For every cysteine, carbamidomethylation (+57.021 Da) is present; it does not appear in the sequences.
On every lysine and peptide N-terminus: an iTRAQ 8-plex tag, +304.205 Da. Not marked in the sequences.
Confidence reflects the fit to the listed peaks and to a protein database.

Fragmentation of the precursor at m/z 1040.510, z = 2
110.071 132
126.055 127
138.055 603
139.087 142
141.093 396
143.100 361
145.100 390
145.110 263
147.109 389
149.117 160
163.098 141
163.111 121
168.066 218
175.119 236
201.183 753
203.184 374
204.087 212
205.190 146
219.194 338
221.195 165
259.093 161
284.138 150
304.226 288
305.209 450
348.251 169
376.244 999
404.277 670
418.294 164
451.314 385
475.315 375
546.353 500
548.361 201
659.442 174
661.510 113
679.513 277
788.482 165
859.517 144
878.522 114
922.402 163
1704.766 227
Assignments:
- 175.119: y(1) +R
- 922.402: y(7)
- 1704.766: y(13)
- 376.244: b(1) +A
- 348.251: a(1)
Putative IDs: {"APWIEQEGPEYWDR": 0.60}
Neutral mass: 2079.005 Da

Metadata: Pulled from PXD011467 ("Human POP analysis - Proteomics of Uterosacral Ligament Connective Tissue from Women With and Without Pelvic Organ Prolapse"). Taxonomy: Homo sapiens. Experimental condition: material: uterosacral ligament connective tissue. For digestion, trypsin was used. Spectrometer: Q Exactive.